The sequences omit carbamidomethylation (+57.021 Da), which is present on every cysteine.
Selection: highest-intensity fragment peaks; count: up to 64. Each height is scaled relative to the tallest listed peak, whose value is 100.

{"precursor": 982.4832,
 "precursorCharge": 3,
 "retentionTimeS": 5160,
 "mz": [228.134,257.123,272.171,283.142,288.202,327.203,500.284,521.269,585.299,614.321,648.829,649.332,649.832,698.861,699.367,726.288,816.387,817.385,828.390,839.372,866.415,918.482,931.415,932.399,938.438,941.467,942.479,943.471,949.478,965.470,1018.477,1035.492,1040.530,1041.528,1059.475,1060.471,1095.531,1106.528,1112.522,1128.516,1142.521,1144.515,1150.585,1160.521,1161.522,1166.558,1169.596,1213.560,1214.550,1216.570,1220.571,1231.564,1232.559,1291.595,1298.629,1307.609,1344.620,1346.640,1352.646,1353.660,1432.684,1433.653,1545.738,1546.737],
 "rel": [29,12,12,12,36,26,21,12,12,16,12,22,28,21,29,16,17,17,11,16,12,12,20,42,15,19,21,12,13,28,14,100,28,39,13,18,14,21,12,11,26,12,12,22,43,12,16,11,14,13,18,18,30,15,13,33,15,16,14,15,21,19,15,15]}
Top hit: NLVINEEAVAVEEEVSNAPVIDECFR, probability 90%
Formula: C126H201N33O46S
Intensity explained: 22%
Bond coverage: 9 of 25
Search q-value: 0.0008
Source protein: SUI1 domain-containing protein (100119522, A0A7M7LUL9)
Position in protein: 366-391
Taxon: Nasonia vitripennis
Annotated peaks:
- y8, 1035.49
- y11, 1307.61
- b2, 228.13
- b3, 327.20
- y9, 1106.53
- y10, 1220.57
- y6, 839.37
- y5, 726.29
- y7, 938.44
- int. NAP, 283.14

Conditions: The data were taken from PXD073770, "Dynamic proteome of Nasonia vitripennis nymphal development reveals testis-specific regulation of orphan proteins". The sample comes from Nasonia vitripennis. The protein sample was treated with trypsin for digestion. Instrument for these spectra: Q Exactive HF.